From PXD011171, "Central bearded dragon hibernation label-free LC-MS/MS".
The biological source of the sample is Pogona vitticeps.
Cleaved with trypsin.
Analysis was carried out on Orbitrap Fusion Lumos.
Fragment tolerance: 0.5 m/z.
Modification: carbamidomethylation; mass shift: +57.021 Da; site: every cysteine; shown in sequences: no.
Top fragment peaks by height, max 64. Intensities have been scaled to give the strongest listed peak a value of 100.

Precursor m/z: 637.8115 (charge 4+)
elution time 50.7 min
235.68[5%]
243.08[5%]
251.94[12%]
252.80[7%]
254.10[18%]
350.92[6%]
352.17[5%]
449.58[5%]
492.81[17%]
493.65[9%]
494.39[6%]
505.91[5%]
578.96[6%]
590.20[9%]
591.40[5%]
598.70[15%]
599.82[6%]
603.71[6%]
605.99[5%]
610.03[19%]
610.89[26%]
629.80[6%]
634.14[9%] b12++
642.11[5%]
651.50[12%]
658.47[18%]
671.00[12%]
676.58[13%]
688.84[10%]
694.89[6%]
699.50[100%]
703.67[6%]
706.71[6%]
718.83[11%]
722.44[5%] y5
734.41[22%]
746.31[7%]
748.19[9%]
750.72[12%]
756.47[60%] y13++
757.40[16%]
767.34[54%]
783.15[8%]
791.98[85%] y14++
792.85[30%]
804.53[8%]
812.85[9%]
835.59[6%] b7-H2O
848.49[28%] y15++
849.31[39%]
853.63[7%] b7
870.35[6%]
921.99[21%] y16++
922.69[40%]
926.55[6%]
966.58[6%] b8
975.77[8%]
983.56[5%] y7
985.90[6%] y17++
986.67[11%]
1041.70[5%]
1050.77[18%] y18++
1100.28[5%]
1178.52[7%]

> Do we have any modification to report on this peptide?
No, there is none to report.

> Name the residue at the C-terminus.
Residue: arginine (R).

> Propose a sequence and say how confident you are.
LHVVEKFLADGGSPDTCDEFRR
Assignment confidence: confident

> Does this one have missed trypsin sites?
2 missed: after K6 and R21.

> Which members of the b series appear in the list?
b7, b8 and b12.

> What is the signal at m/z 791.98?
m/z 791.98 is y14++: the last 14 residues (ADGGSPDTCDEFRR), charge 2+.

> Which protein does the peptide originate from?
Ankyrin repeat domain-containing protein 2 (ANKRD2, A0A6J0V636), residues 129 to 150.